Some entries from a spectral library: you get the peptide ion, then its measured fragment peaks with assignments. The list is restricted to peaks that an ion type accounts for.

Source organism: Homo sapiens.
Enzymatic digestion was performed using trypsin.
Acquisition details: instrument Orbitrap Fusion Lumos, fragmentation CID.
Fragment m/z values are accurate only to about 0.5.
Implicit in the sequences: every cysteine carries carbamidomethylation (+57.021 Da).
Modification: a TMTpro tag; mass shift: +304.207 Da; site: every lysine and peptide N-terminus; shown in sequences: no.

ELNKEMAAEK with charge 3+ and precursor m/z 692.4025
451.40	100	y1
452.23	12	y1 isotope
547.35	31	b2
580.38	44	y2
611.94	40	b5++
651.45	38	y3
661.50	22	b3
668.50	25	b6-H2O++
677.59	91	b6++
713.03	46	b7++
722.44	22	y4
723.31	13	y4 isotope
748.54	41	b8++
813.00	71	b9++
821.91	25	y9++
853.56	17	y5
Conf.: confident

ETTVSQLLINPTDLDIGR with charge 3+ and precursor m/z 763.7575
232.14	7	y2
532.37	47	b7++
588.97	87	b8++
613.97	4	y11++
645.64	100	b9++
735.47	11	b4
868.47	4	y8-H2O
886.53	41	y8
887.55	23	y8 isotope
915.54	5	b14++
950.57	6	b6
1000.66	59	y9
1001.59	20	y9 isotope
1029.66	22	b16++
1063.62	7	b7
1064.71	6	b7 isotope
1113.67	20	y10
1114.65	9	y10 isotope
1176.82	5	b8
1226.80	4	y11
1289.82	17	b9
1290.80	6	b9 isotope
1403.84	4	b10
Conf.: confident

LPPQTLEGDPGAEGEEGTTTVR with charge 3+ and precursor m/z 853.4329
375.19	14	y3
390.29	8	a1
418.33	88	b1
419.28	19	b1 isotope
476.33	22	y4
577.39	9	y5
634.44	27	y6
635.36	11	y6 isotope
643.37	8	y13-H2O++
652.34	100	y13++
696.33	7	b11-H2O++
705.43	6	b11++
738.31	10	y15++
740.40	9	b4
740.89	13	b12++
763.50	10	y7
796.61	10	b13-H2O++
802.95	10	y16++
805.38	14	b13++
841.71	44	b5
949.48	42	y9
950.44	23	y9 isotope
954.57	17	b6
955.62	9	b6 isotope
1041.98	6	b18++
1078.54	26	y10
1083.60	29	b7 or b19-H2O++
1140.63	10	b8
1149.57	11	y11
1183.63	23	b21-H2O++
1192.53	11	b21++
1255.72	98	b9
1256.73	89	b9 isotope
1286.60	6	y13-NH3
1303.62	36	y13
Conf.: confident

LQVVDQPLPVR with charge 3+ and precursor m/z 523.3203
291.43	24	y5++
323.36	23	b3++
355.27	4	y6++
371.37	26	y3
372.31	8	y3 isotope
372.84	84	b4++
412.80	14	y7++
418.31	3	b1
430.36	22	b5++
462.31	8	y8++
484.38	6	y4
494.37	22	b6++
511.87	23	y9++
542.93	11	b7++
546.45	18	b2
547.44	4	b2 isotope
581.47	100	y5
582.44	27	y5 isotope
599.42	12	b8++
645.50	62	b3
646.49	15	b3 isotope
697.47	4	b10++
709.50	12	y6
710.51	4	y6 isotope
744.56	38	b4
745.56	10	b4 isotope
806.54	2	y7-H2O
807.51	13	y7-NH3
808.49	5	y7-NH3 isotope
824.57	28	y7
825.56	11	y7 isotope
859.61	8	b5
860.59	3	b5 isotope
923.58	3	y8
924.54	1	y8 isotope
987.63	15	b6
988.63	5	b6 isotope
Conf.: confident

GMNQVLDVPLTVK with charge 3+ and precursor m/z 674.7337
431.37	46	y5++
451.46	100	y1
452.38	7	y1 isotope
531.84	29	b7++
550.45	31	y2
581.37	46	b8++
634.42	11	y3-NH3
651.43	13	y3
686.42	33	b10++
735.47	10	b4
736.98	20	b11++
777.53	71	b12-H2O++
861.66	52	y5
862.57	14	y5 isotope
947.63	5	b6
1062.69	7	b7
1161.70	33	b8
1162.66	17	b8 isotope
Conf.: confident